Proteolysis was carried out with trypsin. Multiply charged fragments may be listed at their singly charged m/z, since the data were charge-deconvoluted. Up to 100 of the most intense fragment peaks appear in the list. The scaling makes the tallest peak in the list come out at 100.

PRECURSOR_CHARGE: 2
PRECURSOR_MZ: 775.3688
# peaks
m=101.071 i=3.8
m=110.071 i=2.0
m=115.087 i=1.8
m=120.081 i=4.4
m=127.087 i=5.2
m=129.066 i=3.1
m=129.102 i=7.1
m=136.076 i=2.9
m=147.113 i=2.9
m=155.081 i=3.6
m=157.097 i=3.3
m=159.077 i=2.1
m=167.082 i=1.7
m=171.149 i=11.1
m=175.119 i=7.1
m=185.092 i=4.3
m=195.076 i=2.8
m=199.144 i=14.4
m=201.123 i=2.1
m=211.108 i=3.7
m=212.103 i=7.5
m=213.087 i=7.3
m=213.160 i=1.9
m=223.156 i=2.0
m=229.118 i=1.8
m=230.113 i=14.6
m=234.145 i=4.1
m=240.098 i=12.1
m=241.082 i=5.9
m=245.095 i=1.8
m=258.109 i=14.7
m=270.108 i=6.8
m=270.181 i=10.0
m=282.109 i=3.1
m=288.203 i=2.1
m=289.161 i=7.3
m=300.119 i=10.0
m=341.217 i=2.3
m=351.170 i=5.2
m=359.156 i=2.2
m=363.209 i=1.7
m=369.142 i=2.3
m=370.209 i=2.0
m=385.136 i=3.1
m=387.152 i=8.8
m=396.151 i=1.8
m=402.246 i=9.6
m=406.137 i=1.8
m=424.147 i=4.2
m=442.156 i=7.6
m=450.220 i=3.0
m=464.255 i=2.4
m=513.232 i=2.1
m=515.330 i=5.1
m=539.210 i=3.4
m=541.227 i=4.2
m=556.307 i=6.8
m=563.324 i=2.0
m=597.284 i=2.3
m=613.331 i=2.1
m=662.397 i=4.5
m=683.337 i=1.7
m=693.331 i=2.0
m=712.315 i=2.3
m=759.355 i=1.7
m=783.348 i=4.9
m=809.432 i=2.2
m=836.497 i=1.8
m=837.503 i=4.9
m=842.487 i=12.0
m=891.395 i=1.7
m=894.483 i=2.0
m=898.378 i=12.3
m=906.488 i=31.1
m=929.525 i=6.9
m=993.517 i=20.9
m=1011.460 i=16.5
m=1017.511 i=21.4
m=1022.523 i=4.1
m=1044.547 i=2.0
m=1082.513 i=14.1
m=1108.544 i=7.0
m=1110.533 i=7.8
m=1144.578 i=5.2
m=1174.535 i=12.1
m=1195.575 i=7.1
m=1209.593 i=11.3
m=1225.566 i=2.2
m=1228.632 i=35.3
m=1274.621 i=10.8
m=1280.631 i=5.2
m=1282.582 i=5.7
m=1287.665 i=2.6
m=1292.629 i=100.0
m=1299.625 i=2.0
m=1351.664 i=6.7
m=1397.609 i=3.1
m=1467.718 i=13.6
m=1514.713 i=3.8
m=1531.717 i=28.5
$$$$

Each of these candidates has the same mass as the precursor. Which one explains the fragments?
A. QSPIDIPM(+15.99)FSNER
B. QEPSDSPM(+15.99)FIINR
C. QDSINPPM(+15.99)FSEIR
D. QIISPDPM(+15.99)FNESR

QEPSDSPM(+15.99)FIINR, choice B. Matched b and y ion counts: 1 for A, 12 for B, 2 for C and 1 for D.

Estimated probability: 99%
Peak identities: 1292.629 y11 | 1228.632 y11-CH4SO | 906.488 y7 | 993.517 y8 | 258.109 b2 | 230.113 a2 | 240.098 b2-H2O | 842.487 y7-CH4SO | 1274.621 y11-H2O | 300.119 int. PSD | 402.246 y3 | 387.152 int. PSDS | 289.161 y2 | 1195.575 y10 | 175.119 y1 | 1108.544 y9 | 929.525 y8-CH4SO | 241.082 b2-NH3 | 515.330 y4 | 662.397 y5 | 120.081 immonium F | 101.071 a1 | 539.210 b5-H2O | 282.109 int. PSD-H2O | 341.217 int. IIN | 809.432 y6 | 1044.547 y9-CH4SO